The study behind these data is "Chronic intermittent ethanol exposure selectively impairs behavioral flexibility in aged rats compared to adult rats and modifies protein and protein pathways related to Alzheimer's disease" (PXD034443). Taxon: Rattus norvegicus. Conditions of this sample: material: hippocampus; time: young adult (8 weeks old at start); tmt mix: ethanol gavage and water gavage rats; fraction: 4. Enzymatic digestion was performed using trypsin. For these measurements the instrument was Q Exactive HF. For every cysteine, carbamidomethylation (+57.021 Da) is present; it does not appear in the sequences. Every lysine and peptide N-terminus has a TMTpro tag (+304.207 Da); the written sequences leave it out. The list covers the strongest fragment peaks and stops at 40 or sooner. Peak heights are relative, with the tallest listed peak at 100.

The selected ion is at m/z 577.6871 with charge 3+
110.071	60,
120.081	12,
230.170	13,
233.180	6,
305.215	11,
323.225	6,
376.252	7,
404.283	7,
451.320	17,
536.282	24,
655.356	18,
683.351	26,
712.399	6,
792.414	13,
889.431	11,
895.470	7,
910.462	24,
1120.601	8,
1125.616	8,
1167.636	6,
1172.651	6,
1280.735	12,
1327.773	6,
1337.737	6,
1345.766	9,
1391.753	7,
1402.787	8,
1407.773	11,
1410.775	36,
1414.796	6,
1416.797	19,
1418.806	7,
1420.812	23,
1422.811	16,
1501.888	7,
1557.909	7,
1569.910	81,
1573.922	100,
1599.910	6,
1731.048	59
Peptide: VKDDVDK
Match probability: 0.35
Also possible: VKAEEDK - 0.25
The evidence is split between these peptides.
Measured neutral mass: 1730.039 Da
Labelled peaks under the best match: 1731.048: prec, 451.320: y1, 1280.735: b6, 305.215: tag ion, 895.470: y5, 404.283: b1, 1327.773: y6